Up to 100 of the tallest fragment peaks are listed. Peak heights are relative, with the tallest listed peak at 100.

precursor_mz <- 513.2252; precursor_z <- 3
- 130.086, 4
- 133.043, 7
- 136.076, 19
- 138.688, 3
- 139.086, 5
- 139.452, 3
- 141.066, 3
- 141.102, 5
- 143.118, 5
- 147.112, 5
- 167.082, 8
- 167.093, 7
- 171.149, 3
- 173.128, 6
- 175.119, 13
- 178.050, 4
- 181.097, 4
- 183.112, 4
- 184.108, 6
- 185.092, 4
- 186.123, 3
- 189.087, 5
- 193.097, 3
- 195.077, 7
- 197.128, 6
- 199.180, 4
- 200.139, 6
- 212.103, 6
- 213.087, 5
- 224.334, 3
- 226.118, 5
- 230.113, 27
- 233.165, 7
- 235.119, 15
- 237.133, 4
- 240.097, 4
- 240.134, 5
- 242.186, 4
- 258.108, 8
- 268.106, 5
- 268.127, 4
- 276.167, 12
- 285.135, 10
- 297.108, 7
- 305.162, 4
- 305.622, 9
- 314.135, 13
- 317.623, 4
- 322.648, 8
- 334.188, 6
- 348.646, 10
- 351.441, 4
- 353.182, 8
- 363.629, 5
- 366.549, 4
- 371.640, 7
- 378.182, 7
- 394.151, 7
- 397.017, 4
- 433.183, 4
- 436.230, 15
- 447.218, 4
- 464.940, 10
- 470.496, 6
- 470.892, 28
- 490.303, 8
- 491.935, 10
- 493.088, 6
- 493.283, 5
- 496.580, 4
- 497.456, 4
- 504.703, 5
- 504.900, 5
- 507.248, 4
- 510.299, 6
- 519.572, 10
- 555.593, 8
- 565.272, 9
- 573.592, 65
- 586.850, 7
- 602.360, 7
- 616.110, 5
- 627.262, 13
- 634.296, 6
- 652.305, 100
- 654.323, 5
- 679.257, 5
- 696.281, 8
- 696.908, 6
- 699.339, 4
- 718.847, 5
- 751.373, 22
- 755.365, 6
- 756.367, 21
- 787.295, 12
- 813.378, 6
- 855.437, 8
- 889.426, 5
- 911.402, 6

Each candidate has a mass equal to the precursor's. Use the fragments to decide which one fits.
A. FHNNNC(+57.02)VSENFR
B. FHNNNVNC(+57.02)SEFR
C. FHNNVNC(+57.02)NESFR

A (FHNNNC(+57.02)VSENFR). Matched b and y fragment ions: 11 for A, 6 for B and 4 for C.

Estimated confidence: 99%
Labelled peaks: 133.043 [immonium C(cam)], 175.119 [y(1)], 285.135 [b(2)], 305.162 [y(2)-NH3], 305.622 [b(5)-NH3(2+)], 314.135 [b(5)(2+)], 394.151 [b(6)(2+)], 436.230 [y(3)], 565.272 [y(4)], 627.262 [b(5)], 634.296 [y(5)-H2O], 652.305 [y(5)], 751.373 [y(6)], 787.295 [b(6)], 911.402 [y(7)]